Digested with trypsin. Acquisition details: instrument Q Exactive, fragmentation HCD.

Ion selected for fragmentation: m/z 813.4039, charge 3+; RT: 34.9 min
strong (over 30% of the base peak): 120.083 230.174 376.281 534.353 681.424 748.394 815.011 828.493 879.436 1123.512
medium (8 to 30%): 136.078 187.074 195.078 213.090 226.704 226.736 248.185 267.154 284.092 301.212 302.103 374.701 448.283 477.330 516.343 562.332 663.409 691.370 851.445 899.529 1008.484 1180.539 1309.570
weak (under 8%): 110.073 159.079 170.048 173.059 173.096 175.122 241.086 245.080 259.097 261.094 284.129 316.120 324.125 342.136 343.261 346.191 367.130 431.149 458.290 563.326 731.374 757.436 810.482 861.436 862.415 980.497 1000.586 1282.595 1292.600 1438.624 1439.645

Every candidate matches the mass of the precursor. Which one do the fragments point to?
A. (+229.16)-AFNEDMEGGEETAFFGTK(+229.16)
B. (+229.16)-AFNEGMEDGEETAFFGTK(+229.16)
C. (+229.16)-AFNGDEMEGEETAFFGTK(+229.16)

B
Count of matched b and y ions: 15 for A, 18 for B and 14 for C.

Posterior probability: 0.99
Peak assignments:
y3	534.353
y4	681.424
b5	748.394
immonium F	120.083
b6	879.436
tag ion	230.174
y5	828.493
y1	376.281
b8	1123.512
b7	1008.484
b4	691.370
y2	477.330
internal-EG	187.074
b9	1180.539
internal-EDG	302.103
b10	1309.570
b3	562.332
y6	899.529
y3-H2O	516.343
y4-H2O	663.409
a6	851.445
b2	448.283
b1	301.212
internal-EDG-H2O	284.092
internal-DG	173.059
internal-EE-H2O	241.086
y7	1000.586
b6-NH3	862.415
internal-GT	159.079
b3 iso1	563.326
internal-EE	259.097
a7	980.497
internal-ED	245.080
internal-EDGE	431.149
internal-ME	261.094
internal-GEE	316.120
b11 iso1	1439.645
internal-TA	173.096
b5-NH3	731.374
b11	1438.624
y5-H2O	810.482